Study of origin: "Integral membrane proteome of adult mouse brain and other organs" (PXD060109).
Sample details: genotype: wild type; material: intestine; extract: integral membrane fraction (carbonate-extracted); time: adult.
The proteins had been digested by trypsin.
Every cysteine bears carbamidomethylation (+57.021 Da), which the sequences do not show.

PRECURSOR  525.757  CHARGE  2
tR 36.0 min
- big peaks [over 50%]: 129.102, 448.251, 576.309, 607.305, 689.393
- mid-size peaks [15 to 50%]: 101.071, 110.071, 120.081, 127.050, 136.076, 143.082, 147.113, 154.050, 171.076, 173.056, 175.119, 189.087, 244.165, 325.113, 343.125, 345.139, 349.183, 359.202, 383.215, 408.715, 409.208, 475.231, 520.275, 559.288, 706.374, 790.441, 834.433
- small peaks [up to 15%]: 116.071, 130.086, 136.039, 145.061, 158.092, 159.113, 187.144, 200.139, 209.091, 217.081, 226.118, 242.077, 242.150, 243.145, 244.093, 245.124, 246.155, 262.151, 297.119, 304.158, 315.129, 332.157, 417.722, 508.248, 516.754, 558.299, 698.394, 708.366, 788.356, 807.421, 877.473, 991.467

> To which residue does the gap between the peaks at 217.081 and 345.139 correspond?
The two peaks differ by 128.058; this matches glutamine (Q), residue mass 128.059.

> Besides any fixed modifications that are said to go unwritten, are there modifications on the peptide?
No modifications to list.

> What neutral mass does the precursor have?
(m/z − 1.00728) × 2 = 1049.499 Da.

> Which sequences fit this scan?
TDQVSHHAR
Reliability: 99%

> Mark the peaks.
| m/z | ion |
|---|---|
| 175.119 | y1 +R |
| 246.155 | y2 +A |
| 383.215 | y3 +H |
| 520.275 | y4 +H |
| 607.305 | y5 +S |
| 304.158 | y5^2 |
| 706.374 | y6 +V |
| 834.433 | y7 +Q |
| 417.722 | y7^2 |
| 475.231 | y8^2 +D |
| 217.081 | b2 +TD |
| 345.139 | b3 +Q |
| 158.092 | y1-NH3 |
| 408.715 | y7-H2O^2 |
| 409.208 | y7-NH3^2 |
| 189.087 | a2 |
| 516.754 | precursor-H2O^2 |
| 101.071 | immonium Q |
| 110.071 | immonium H |

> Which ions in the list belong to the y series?
y1, y2, y3, y4, y5, y6, y7 and y8.